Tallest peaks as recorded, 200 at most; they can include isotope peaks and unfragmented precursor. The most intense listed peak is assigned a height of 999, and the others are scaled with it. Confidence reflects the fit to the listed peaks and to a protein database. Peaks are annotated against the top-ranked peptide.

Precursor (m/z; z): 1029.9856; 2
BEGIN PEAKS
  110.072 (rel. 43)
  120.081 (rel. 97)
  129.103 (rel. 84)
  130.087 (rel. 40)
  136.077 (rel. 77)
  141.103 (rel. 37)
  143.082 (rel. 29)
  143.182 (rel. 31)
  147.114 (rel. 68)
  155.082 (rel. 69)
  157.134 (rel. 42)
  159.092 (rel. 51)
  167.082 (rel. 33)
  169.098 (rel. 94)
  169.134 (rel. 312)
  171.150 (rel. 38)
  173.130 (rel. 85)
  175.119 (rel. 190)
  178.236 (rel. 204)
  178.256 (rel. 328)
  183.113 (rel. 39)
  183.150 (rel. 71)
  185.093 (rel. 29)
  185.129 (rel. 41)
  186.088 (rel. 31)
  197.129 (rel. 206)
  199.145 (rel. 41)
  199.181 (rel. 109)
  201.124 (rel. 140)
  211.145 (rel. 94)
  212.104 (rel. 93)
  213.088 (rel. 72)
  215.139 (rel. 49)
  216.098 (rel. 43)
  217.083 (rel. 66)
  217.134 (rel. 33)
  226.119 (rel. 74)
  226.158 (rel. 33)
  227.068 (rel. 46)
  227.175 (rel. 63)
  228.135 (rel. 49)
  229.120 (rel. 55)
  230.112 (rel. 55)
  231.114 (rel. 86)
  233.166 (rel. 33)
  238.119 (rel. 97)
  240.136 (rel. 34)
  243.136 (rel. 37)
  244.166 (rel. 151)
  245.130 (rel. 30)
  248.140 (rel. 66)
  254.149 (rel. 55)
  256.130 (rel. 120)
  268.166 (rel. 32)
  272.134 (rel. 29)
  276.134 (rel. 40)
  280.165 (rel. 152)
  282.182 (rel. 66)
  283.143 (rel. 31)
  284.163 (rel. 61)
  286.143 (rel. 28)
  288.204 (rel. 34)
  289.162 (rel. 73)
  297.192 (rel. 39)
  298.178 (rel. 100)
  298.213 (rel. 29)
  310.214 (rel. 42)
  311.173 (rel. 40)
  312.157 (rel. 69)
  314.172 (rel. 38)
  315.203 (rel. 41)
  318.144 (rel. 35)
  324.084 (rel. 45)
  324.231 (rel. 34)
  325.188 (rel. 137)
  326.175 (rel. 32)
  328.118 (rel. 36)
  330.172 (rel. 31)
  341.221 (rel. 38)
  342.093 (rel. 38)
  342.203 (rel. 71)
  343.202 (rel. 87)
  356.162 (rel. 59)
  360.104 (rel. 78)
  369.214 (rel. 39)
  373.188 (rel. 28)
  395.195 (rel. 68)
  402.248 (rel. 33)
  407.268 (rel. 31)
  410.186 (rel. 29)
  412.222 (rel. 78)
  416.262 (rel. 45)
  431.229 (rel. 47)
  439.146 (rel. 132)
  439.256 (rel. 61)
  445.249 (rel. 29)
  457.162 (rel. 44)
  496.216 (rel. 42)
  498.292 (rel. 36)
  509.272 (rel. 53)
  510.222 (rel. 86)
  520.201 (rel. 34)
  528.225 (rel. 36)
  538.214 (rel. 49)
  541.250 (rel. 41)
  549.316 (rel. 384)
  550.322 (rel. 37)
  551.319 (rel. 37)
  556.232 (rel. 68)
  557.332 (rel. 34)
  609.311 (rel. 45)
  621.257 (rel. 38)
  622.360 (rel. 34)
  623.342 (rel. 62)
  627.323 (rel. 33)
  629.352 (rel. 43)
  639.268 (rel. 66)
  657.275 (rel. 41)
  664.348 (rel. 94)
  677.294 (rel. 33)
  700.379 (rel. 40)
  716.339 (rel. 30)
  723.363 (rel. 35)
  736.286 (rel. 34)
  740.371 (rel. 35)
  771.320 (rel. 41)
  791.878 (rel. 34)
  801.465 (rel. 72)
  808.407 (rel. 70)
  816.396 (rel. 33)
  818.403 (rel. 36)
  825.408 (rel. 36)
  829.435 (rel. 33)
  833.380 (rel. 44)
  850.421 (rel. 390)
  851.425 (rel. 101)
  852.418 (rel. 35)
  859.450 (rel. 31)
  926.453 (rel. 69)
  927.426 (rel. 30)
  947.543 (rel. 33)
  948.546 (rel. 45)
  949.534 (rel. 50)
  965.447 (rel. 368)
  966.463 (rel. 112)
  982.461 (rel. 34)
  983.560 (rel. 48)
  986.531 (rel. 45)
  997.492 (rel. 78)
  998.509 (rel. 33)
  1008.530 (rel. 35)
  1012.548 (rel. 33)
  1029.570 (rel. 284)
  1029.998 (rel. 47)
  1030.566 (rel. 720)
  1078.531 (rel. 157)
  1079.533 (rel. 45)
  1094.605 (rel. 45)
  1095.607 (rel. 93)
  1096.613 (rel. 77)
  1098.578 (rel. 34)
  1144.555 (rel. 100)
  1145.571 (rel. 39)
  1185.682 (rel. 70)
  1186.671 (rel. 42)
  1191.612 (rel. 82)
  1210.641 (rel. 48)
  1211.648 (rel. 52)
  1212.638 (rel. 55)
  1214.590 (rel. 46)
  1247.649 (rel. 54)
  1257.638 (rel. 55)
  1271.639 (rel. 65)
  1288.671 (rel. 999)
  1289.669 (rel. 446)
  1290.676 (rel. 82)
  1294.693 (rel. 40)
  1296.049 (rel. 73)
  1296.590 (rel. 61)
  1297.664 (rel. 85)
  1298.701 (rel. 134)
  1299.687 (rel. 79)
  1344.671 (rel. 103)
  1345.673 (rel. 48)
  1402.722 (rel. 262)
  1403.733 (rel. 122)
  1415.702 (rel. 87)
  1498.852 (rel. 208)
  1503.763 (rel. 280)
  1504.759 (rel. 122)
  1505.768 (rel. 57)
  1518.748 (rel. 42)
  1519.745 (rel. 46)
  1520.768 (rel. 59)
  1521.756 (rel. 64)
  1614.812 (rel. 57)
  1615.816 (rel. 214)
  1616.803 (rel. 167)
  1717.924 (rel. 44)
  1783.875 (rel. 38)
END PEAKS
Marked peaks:
- 175.119: y1 +R
- 289.162: y2 +N
- 402.248: y3 +L
- 549.316: y4 +F
- 664.348: y5 +D
- 850.421: y6 +W
- 965.447: y7 +D
- 1078.531: y8 +I
- 1191.612: y9 +L
- 1288.671: y10 +P
- 1402.722: y11 +N
- 1503.763: y12 +T
- 360.104: b3 +EDD
- 457.162: b4 +P
- 657.275: b6 +VT
- 771.320: b7 +N
- 272.134: y2-NH3
- 1271.639: y10-NH3
- 227.068: b2-H2O
- 342.093: b3-H2O
- 439.146: b4-H2O
- 538.214: b5-H2O
- 639.268: b6-H2O
- 217.083: a2
- 1029.998: precursor++
- 280.165: internal PVT-H2O
- 298.178: internal PVT
- 312.157: internal DPV
- 324.231: internal PLI
- 325.188: internal NPL
- 342.203: internal LID
- 412.222: internal PVTN
- 439.256: internal PLID
- 509.272: internal PVTNP
- 622.360: internal PVTNPL
- 120.081: F immonium
- 159.092: W immonium
- 550.322: y4 isotope
- 851.425: y6 isotope
- 1079.533: y8 isotope
- 1289.669: y10 isotope
- 1290.676: y10 2nd isotope
- 1403.733: y11 isotope
- 1504.759: y12 isotope
- 1505.768: y12 2nd isotope
Interpretation: EDDPVTNPLIDWDFLNR [high]
Monoisotopic mass: 2057.9694 Da | Precursor error: -6.2 ppm | Backbone bonds with an ion: 14 of 16 | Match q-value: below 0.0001 | Residues the ladder does not order: E1-D3
Likely co-fragmented peptide: QFPASLASLFATSDSELFK (2+, m/z 1030.02): y1 147.114, b2 276.134, b3 373.188, y3 407.268, y5 623.342, y8 926.453, y9 997.492, y10 1144.555, y11 1257.638, y12 1344.671, y13 1415.702, y15 1615.816

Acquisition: The sample originates from Moorella thermoacetica ATCC 39073. Sample conditions: strain: ATCC 39073. The digestion used trypsin. The peptide ions were fragmented by HCD; the mass spectrometer was Orbitrap Fusion Lumos.